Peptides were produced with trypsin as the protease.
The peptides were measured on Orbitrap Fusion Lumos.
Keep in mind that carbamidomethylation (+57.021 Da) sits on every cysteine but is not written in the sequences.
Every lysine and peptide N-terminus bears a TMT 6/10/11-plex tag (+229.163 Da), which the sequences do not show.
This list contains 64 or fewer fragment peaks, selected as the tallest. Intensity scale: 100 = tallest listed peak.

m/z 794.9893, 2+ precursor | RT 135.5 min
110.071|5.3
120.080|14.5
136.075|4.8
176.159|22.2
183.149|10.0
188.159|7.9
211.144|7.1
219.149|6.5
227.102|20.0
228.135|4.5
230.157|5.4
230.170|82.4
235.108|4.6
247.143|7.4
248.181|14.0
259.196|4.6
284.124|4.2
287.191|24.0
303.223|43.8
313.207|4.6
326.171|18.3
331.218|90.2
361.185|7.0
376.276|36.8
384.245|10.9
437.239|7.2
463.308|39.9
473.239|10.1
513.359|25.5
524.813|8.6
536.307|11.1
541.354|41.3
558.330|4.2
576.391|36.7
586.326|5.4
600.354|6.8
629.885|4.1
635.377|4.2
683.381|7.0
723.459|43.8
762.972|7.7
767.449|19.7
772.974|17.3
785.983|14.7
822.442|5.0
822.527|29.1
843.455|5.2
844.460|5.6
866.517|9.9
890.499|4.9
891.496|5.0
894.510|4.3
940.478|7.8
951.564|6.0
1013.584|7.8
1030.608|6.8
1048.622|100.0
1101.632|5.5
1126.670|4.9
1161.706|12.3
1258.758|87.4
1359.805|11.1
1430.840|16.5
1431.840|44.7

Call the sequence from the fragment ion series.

For precursor m/z 794.9893 and charge 2+: neutral mass 1587.964 Da.

Series: y; read from: C-terminus; start: water plus a proton (19.018):
y1 376.276: +357.258 = K(+229.16)
y2 463.308: +87.032 = S
y3 576.391: +113.083 = L/I
y4 723.459: +147.068 = F
y5 822.527: +99.068 = V
y6 951.564: +129.037 = E
y7 1048.622: +97.058 = P
y8 1161.706: +113.084 = L/I
y9 1258.758: +97.052 = P
Delta mass, final y ion to intact peptide (MH+): 330.21 = T with the terminal +229.16

In the b series, reading runs from the N-terminus and begins at a proton (1.007):
b1 331.218: +330.211 = T with the terminal +229.16
b3 541.354: +210.136 = a gap, perhaps L/I + P
b5 767.449: +226.095 = a gap, perhaps E + P
b6 866.517: +99.068 = V
b7 1013.584: +147.067 = F
b8 1126.670: +113.086 = L/I
Last b ion to MH+ minus water: 444.29 = a gap, perhaps K(+229.16) + S

It matches TPLPEVFLSK, which is 1587.964 Da by calculation. Caveat: nothing in these steps tells L from I.

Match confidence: 99%
Marked peaks:
immonium F	120.080
internal PL-28	183.149
internal PL	211.144
internal VF-28	219.149
internal PE	227.102
intact tag	230.170
internal VF	247.143
a1	303.223
internal PEV	326.171
b1	331.218
y1	376.276
internal PLPE	437.239
y2	463.308
internal PEVF	473.239
a3	513.359
y7^2	524.813
internal PLPEV	536.307
b3	541.354
y3	576.391
internal PEVFL	586.326
y9^2	629.885
y4	723.459
b5	767.449
prec-18^2	785.983
y5	822.527
b6	866.517
y6	951.564
b7	1013.584
y7-18	1030.608
y7	1048.622
b8	1126.670
y8	1161.706
y9	1258.758